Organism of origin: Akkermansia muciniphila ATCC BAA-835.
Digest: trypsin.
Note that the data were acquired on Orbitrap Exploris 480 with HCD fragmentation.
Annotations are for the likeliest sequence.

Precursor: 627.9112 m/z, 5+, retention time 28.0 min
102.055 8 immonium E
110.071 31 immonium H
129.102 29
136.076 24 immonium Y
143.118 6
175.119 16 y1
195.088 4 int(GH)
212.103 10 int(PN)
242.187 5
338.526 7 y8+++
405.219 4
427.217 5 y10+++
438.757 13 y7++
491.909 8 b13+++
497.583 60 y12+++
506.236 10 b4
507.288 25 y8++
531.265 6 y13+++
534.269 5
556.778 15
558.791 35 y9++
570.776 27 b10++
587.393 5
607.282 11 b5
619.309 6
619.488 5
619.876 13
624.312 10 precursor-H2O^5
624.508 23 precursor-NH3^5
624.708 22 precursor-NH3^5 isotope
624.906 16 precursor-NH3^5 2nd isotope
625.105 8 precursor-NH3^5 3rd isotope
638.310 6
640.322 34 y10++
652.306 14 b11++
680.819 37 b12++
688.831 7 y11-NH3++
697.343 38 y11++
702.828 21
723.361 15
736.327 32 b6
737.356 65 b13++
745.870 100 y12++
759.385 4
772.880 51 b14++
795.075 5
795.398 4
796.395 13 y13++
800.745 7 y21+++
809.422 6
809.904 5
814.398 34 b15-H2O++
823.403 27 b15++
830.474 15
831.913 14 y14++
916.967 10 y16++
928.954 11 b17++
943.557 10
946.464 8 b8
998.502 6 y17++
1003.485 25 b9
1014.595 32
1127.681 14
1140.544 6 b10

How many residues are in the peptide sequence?
27 amino acid residues.

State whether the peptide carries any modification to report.
No modifications to list.

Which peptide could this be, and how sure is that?
ARYDTEPLGHYGLATPNYCHFTSPIRR
Estimated probability: 0.99
Could also be: none found
Looks chimeric with: KLALNEVSLIR/2 at m/z 628.39, with b2 242.187, y7 830.474, y8 943.557, y9 1014.595, y10 1127.681